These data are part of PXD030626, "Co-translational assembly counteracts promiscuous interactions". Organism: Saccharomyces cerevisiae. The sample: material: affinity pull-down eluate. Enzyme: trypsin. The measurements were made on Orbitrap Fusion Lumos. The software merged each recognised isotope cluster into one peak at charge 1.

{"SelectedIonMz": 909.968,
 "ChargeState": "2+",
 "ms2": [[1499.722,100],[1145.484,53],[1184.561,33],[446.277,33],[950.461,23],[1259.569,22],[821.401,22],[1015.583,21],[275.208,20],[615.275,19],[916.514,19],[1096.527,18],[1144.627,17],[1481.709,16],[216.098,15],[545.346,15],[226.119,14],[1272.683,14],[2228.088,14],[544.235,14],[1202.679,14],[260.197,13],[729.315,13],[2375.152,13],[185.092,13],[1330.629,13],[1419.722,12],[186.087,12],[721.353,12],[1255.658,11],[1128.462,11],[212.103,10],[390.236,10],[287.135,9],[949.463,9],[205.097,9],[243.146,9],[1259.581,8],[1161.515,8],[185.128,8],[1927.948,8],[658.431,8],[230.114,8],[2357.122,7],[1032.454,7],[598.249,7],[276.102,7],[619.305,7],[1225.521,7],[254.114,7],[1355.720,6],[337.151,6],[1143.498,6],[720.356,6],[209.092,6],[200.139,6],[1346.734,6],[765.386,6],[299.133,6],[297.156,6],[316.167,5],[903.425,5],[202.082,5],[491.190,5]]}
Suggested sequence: LASQM(+15.99)QEVEEIVWLK (99%)
Modifications: oxidation on M5
Calculated mass: 1817.9233 Da
Explained intensity: 25%
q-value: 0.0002
Protein's organism: Saccharomyces cerevisiae
Order taken from the database: L1-A2, S3-Q4, L14-K15
Peak identities:
b2 185.13
y2 260.20
ASQ internal 287.14
y3 446.28
SQM(+15.99)Q internal 491.19
y4 545.35
y5 658.43
y12-H2O++ 765.39
b8 903.43
y7 916.51
y8 1015.58
b10-H2O 1143.50
y9 1144.63
b10 1161.52
y10-NH3 1255.66
y10 1272.68
y11-CH4SO 1355.72
y11 1419.72